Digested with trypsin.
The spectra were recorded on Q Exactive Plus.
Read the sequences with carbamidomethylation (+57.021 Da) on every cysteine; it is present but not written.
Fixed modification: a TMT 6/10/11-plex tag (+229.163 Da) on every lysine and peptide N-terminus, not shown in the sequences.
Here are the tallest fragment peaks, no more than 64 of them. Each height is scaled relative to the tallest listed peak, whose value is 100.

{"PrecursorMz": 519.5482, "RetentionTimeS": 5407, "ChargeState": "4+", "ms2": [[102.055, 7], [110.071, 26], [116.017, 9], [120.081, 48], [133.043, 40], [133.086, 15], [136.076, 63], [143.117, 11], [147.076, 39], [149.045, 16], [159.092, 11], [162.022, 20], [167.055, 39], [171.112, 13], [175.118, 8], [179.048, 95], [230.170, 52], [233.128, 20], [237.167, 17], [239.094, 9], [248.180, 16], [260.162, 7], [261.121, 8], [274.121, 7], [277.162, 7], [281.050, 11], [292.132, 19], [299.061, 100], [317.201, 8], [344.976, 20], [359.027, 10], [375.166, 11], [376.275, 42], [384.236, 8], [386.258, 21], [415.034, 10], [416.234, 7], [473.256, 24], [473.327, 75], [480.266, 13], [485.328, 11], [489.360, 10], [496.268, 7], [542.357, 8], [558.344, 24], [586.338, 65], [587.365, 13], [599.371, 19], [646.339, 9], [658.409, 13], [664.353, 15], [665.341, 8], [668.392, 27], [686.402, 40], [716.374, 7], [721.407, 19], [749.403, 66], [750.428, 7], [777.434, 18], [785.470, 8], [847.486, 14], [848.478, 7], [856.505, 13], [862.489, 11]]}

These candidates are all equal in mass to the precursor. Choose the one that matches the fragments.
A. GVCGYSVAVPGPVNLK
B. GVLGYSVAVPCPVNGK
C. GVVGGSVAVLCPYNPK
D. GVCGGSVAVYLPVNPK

(C)

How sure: confident, 99%
Matched peaks: imm(C(cam)) = 133.04 | imm(Y) = 136.08 | whole tag = 230.17 | y2²⁺ = 237.17 | internal PYN = 375.17 | y1 = 376.28 | b2 = 386.26 | y2 = 473.33 | b3 = 485.33 | y3 = 587.37 | b5 = 599.37 | a6 = 658.41 | b6-H2O = 668.39 | b6 = 686.40 | y4 = 750.43 | b7 = 785.47 | y5 = 847.49 | b8 = 856.51